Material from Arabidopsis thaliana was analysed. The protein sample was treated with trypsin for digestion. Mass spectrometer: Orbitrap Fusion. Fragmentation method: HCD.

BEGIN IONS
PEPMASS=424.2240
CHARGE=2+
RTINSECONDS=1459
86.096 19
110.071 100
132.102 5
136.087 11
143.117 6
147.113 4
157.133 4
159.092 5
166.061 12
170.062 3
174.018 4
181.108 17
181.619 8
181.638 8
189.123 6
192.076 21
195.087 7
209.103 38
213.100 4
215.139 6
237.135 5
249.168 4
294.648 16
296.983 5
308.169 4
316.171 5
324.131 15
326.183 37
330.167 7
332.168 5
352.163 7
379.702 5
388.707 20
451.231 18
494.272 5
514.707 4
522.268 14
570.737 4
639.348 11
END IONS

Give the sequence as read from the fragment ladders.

The 2+ precursor ion, m/z 424.2240, has neutral mass 846.433 Da.

y series, C-terminal end first, starting from the mass of water plus a proton (19.018):
y1 132.102: +113.084 = L/I
y2 189.123: +57.021 = G
y3 326.183: +137.060 = H
y(n) 639.348: +313.165 = a stretch of undetermined residues
Between the last y ion and the whole peptide (MH+): 208.09 = perhaps A + H (order unknown)

Beginning at a proton (1.007), read the b ions from the N-terminus:
b2 209.103: +208.096 = perhaps A + H (order unknown)
b3 324.131: +115.028 = D
b5 522.268: +198.137 = possibly V + V
From the final b ion to the full peptide (MH+, water subtracted): 307.16 = a stretch of undetermined residues

Putting the steps together: [gap 208.096]D[gap 198.137]HGL. This is not a full sequence. Any L could be I.

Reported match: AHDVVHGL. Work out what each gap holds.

AH weighs 208.096, for the gap of 208.096.
VV weighs 198.137, for the gap of 198.137.
Whole peptide: calculated 846.435 Da, measured 846.433.

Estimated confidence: firm
Peak labels: 132.102 -> y1 | 189.123 -> y2 | 326.183 -> y3 | 639.348 -> y6 | 388.707 -> y7²⁺ | 209.103 -> b2 | 324.131 -> b3 | 522.268 -> b5 | 330.167 -> b6²⁺ | 308.169 -> y3-H2O | 379.702 -> y7-H2O²⁺ | 181.108 -> a2 | 494.272 -> a5 | 195.087 -> int(HG) | 237.135 -> int(VH) | 352.163 -> int(HDV) | 451.231 -> int(HDVV) | 86.096 -> imm. L/I | 110.071 -> imm. H